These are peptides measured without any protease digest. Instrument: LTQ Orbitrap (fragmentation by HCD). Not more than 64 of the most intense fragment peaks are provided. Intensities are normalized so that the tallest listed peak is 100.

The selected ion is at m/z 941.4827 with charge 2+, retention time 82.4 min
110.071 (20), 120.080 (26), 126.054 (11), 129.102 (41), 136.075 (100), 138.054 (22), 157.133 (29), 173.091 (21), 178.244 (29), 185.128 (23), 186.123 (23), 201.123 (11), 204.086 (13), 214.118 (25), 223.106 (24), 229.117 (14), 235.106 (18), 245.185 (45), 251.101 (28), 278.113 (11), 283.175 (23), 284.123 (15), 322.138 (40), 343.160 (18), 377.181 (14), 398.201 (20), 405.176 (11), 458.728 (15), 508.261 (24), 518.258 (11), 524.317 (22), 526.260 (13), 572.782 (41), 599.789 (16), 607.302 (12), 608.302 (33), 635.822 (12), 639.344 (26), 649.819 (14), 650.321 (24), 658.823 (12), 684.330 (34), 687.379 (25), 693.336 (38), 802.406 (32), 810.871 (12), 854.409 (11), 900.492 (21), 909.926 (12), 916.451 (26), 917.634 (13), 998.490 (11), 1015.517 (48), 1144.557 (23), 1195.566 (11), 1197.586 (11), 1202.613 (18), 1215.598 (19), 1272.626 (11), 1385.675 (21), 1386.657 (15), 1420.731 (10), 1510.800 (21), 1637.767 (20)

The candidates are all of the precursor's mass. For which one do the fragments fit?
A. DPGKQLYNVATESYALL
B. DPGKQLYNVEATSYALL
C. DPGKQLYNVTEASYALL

B - DPGKQLYNVEATSYALL. In terms of matched b and y ions, the counts are 11 for A, 15 for B and 11 for C.

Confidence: 99%
Peaks accounted for: Imm-Y = 136.075 | internal AL-CO = 157.133 | internal AT = 173.091 | internal AL = 185.128 | internal GK = 186.123 | internal VE-CO = 201.123 | internal NV = 214.118 | internal SY-CO = 223.106 | internal VE = 229.117 | internal YA = 235.106 | y2 = 245.185 | internal SY = 251.101 | internal YN = 278.113 | internal PGK = 283.175 | internal SYA = 322.138 | internal NVE = 343.160 | internal YNV = 377.181 | b4 = 398.201 | b8²⁺ = 458.728 | b9²⁺ = 508.261 | internal PGKQL = 524.317 | b5 = 526.260 | b10²⁺ = 572.782 | b11-NH3²⁺ = 599.789 | b11²⁺ = 608.302 | b6 = 639.344 | b12-H2O²⁺ = 649.819 | b12²⁺ = 658.823 | internal PGKQLY = 687.379 | b13-H2O²⁺ = 693.336 | b7 = 802.406 | b15-NH3²⁺ = 810.871 | b8 = 916.451 | b9-NH3 = 998.490 | b9 = 1015.517 | b10 = 1144.557 | b11-H2O = 1197.586 | b11 = 1215.598 | b13-H2O = 1385.675 | b13-NH3 = 1386.657 | b15 = 1637.767